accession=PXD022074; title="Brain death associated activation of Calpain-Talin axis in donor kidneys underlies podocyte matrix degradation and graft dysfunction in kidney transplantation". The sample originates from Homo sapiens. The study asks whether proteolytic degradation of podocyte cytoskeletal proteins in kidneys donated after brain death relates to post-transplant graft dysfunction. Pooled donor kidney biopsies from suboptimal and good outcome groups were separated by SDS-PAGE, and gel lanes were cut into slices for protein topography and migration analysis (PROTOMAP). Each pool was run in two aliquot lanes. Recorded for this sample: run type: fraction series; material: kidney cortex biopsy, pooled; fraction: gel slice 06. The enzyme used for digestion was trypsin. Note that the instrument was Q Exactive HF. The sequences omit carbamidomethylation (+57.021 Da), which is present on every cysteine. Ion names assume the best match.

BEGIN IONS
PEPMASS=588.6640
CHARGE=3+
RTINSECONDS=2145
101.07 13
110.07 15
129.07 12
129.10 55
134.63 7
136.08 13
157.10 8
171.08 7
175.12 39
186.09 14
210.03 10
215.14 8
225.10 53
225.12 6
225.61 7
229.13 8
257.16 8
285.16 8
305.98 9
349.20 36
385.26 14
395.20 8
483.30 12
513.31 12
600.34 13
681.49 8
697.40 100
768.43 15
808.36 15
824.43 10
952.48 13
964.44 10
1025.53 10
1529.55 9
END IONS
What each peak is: 697.40: y6 | 129.10: int(GV-CO) | 175.12: y1 | 349.20: y6 2+ | 768.43: y7 | 385.26: y3 | 186.09: b3 | 600.34: y5 | 101.07: a2 | 513.31: y4 | 129.07: b2 | 1025.53: y10 | 395.20: b6-H2O | 285.16: int(GAGV) | 157.10: int(GV) | 257.16: y4 2+
Leading candidate: GAGAGVVVKDAAAPSQPLR
Confidence: 0.99
Mods: none; Monoisotopic mass: 1762.9690 Da; Error: +0.7 ppm; Matched intensity: 62%; Bond coverage: 9 of 18; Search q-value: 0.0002; Protein's organism: Homo sapiens; Residues the ladder does not order: G1-A2, A4-K9, D10-A12, P17-L18